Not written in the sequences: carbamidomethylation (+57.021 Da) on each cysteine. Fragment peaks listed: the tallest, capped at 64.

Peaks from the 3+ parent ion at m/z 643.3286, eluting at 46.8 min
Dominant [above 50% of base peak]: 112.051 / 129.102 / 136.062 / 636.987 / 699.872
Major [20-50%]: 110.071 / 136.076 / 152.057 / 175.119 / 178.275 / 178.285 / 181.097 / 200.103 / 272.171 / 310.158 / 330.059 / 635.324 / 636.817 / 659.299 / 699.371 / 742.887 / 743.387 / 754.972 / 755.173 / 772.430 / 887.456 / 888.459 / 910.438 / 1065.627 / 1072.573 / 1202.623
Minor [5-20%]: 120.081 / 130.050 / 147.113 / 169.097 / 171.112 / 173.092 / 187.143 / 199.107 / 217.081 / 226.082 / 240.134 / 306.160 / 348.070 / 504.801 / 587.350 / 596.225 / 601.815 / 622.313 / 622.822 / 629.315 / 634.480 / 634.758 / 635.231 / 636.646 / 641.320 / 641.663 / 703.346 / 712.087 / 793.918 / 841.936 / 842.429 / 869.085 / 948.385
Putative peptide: SGTPTSPVEGKDGQTTLPR
Confidence in the match: 90%
Modified residues: none
Elemental formula: C80H134N24O31
Monoisotopic mass: 1926.9647 Da
Mass error: -0.4 ppm
Taxon: Mus musculus
Observed mass: 1926.964 Da
Stretches of unproven order: S1-T3, P4-T5, P7-E9, G10-K11, G13-Q14, T15-L17
Peaks accounted for: y(1) 175.119, y(2) 272.171, y(5) 587.350, y(13) 2+ 699.371, y(13) 2+ iso1 699.872, y(14) 2+ 742.887, y(14) 2+ iso1 743.387, y(7) 772.430, y(16) 2+ 841.936, y(8) 887.456, y(10) 1072.573

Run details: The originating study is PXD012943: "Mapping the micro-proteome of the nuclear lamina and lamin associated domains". Biological source: Mus musculus. The peptides result from digestion with trypsin. Note that the data were acquired on LTQ Orbitrap with HCD fragmentation.